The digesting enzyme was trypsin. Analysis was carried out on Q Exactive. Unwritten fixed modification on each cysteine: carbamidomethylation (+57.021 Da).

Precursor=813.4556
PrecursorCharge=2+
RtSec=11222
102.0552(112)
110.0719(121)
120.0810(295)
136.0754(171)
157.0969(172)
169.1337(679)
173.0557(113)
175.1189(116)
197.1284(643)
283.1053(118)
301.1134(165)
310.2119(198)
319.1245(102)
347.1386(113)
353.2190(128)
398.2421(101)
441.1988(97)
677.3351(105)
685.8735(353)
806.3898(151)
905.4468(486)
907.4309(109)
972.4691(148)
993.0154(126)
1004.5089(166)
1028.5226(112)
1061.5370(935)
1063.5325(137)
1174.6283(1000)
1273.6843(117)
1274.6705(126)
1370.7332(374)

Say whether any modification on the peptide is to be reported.
No, nothing to report.

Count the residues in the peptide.
Peptide length = 16 residues.

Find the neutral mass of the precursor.
Result 1624.897 Da; calc: (m/z − 1.00728) × 2.

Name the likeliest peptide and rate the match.
VGVPVLGVVENMSGLR
ID confidence: 0.99

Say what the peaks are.
ion	m/z
y(1)	175.12
y(6)	677.34
y(7)	806.39
y(8)	905.45
y(9)	1004.51
y(10)	1061.54
y(11)	1174.63
y(12)	1273.68
y(13)	1370.73
y(13)(2+)	685.87
b(2)	157.10
b(4)	353.22
internal VP-28	169.13
internal VP	197.13
internal PVL	310.21
imm(E)	102.06

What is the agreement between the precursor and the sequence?
The m/z should be 813.4558 in theory, so the error is -0.3 ppm.

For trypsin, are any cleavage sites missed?
Zero.